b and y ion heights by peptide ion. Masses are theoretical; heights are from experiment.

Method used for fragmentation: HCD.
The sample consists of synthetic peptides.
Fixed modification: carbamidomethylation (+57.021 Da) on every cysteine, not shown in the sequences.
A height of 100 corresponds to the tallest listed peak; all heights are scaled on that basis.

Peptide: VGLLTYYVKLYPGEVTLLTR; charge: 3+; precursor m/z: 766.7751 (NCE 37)
157.097: I = 9 "b2"
175.119: I = 9 "y1"
270.181: I = 33 "b3"
276.167: I = 4 "y2"
383.265: I = 2 "b4"
389.251: I = 8 "y3"
484.313: I = 1 "b5"
493.287: I = 10 "y9^2"
502.335: I = 8 "y4"
574.819: I = 2 "y10^2"
603.382: I = 21 "y5"
647.376: I = 2 "b6"
695.409: I = 5 "y12^2"
702.451: I = 16 "y6"
810.440: I = 3 "b7"
831.493: I = 7 "y7"
888.515: I = 23 "y8"
909.508: I = 1 "b8"
985.568: I = 100 "y9"
1148.631: I = 36 "y10"
1261.715: I = 26 "y11"
1389.810: I = 13 "y12"
1488.878: I = 4 "y13"
1651.942: I = 1 "y14"

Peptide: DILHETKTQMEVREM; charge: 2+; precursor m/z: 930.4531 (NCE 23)
229.118: I = 8 "b2"
435.202: I = 15 "y3"
479.261: I = 30 "b4"
534.270: I = 33 "y4"
608.304: I = 53 "b5"
663.313: I = 9 "y5"
709.352: I = 12 "b6"
759.856: I = 100 "y12^2"
791.406: I = 33 "b13^2"
816.398: I = 77 "y13^2"
837.446: I = 27 "b7"
855.928: I = 38 "b14^2"
872.940: I = 67 "y14^2"
922.412: I = 55 "y7"
938.494: I = 15 "b8"
1023.460: I = 39 "y8"
1066.553: I = 9 "b9"
1151.555: I = 17 "y9"
1252.602: I = 29 "y10"
1326.636: I = 15 "b11"
1381.645: I = 11 "y11"

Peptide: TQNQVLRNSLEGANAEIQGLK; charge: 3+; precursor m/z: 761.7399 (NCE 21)
147.113: I = 19 "y1"
230.114: I = 42 "b2"
317.218: I = 27 "y3"
344.156: I = 4 "b3"
436.745: I = 8 "y8^2"
445.277: I = 15 "y4"
472.215: I = 8 "b4"
500.775: I = 12 "y10^2"
521.275: I = 27 "b9^2"
558.361: I = 19 "y5"
565.296: I = 23 "y11^2"
571.283: I = 12 "b5"
577.817: I = 54 "b10^2"
621.838: I = 4 "y12^2"
642.339: I = 100 "b11^2"
670.849: I = 46 "b12^2"
684.367: I = 12 "b6"
687.404: I = 38 "y6"
706.368: I = 54 "b13^2"
758.441: I = 42 "y7"
763.390: I = 31 "b14^2"
798.908: I = 38 "b15^2"
800.426: I = 19 "y15^2"
840.469: I = 4 "b7"
856.968: I = 27 "y16^2"
863.429: I = 19 "b16^2"
872.484: I = 81 "y8"
906.502: I = 15 "y17^2"
919.971: I = 8 "b17^2"
943.521: I = 19 "y9"
954.512: I = 4 "b8"
970.532: I = 12 "y18^2"
984.001: I = 15 "b18^2"
1000.542: I = 92 "y10"
1012.511: I = 8 "b19^2"
1027.553: I = 65 "y19^2"
1041.544: I = 8 "b9"
1069.053: I = 15 "b20^2"
1129.585: I = 58 "y11"
1154.628: I = 15 "b10"
1242.669: I = 8 "y12"
1283.670: I = 12 "b11"

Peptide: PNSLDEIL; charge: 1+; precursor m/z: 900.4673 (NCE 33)
212.103: I = 61 "b2"
299.135: I = 100 "b3"
412.219: I = 23 "b4"
527.246: I = 81 "b5"
656.289: I = 72 "b6"
769.373: I = 15 "b7"